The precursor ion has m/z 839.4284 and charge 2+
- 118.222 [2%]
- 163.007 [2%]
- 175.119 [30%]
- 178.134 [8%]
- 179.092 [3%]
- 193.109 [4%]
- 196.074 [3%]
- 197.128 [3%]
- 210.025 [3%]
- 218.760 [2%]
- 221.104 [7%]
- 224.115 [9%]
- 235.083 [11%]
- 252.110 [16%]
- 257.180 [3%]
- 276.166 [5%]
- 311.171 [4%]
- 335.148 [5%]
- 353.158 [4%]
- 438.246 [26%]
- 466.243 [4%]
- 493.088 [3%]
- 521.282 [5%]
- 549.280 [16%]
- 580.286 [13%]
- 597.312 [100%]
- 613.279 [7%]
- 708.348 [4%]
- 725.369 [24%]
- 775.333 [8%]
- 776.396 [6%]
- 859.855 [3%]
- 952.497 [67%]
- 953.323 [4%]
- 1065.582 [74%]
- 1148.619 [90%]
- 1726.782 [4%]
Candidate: LTNHM[+15.9949]INLQPSHTR (confidence 0.99)
PTMs: oxidation on M5 | Chemical formula: C70H116N24O22S | Calculated monoisotopic mass: 1676.8417 Da | Matched intensity: 86% | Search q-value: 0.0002
Assigned peaks: 175.12 [y1], 197.13 [b2-H2O], 224.12 [internal NH-CO], 252.11 [internal NH], 276.17 [y2], 311.17 [b3-H2O], 335.15 [internal TNH-H2O], 353.16 [internal TNH], 438.25 [a4], 466.24 [b4], 549.28 [b5-CH4SO], 580.29 [y5-NH3], 597.31 [y5], 613.28 [b5], 708.35 [b6-H2O], 725.37 [y6], 952.50 [y8], 1065.58 [y9], 1148.62 [y10-CH4SO]

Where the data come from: Species sampled: Mus musculus. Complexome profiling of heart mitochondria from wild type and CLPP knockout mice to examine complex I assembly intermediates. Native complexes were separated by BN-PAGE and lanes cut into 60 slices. The sample: material: heart mitochondria; extract: digitonin, BN-PAGE gel slices. Enzyme used for proteolysis: trypsin. Run on Q Exactive. Peaks come from MaxQuant's processed lists, in which most multiply charged fragments are given as 1+.